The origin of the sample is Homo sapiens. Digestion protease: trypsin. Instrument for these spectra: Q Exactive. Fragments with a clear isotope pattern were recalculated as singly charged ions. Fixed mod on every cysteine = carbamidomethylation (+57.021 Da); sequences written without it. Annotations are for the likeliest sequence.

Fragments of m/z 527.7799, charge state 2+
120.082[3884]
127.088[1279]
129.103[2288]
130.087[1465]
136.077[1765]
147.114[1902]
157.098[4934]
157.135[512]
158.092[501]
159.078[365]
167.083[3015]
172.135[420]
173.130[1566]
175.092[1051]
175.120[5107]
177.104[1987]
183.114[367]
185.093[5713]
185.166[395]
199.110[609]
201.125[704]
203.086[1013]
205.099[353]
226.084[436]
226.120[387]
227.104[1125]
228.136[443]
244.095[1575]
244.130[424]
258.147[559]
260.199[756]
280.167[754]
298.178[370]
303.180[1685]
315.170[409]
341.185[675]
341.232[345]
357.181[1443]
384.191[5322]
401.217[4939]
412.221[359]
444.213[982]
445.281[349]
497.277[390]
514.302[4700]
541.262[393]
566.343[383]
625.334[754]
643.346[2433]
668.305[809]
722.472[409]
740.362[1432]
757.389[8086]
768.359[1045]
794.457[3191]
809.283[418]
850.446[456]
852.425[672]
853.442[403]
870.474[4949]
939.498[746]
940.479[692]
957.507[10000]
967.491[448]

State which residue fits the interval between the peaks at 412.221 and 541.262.
Taking the difference yields 129.041, in agreement with glutamate (E), residue mass 129.043.

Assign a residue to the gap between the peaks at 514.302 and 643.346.
Here the gap is 129.044, a match for glutamate (E) with its residue mass of 129.043.

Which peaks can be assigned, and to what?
{"y1 +R": 175.12, "y3 +PE": 401.22, "y4 +I": 514.30, "y5 +E": 643.35, "y6 +N": 757.39, "y7 +I": 870.47, "y8 +S": 957.51, "b2 +PS": 185.09, "b3 +I": 298.18, "b4 +N": 412.22, "b5 +E": 541.26, "y1-NH3": 158.09, "y3-NH3": 384.19, "y4-NH3": 497.28, "y5-H2O": 625.33, "y6-NH3": 740.36, "y7-NH3": 853.44, "y8-H2O": 939.50, "y8-NH3": 940.48, "b2-H2O": 167.08, "b3-H2O": 280.17, "a2": 157.10, "int SI-CO": 173.13, "int SI-H2O": 183.11, "int PE-CO": 199.11, "int SI": 201.13, "int NE-H2O": 226.08, "int PE": 227.10, "int IN": 228.14, "int NE": 244.10, "int SIN": 315.17, "int INE": 357.18, "int SINE": 444.21}

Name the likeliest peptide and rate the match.
PSINEIPER - high, 99%

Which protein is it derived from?
Erbin (ERBIN, Q96RT1), residues 1147 to 1155.

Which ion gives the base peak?
The signal at m/z 957.507 is annotated y8: the last 8 residues (SINEIPER), charge 1+.

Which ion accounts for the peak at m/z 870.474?
Peak m/z 870.474 -> y7: the last 7 residues (INEIPER), charge 1+.

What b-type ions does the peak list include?
b2, b3, b4 and b5.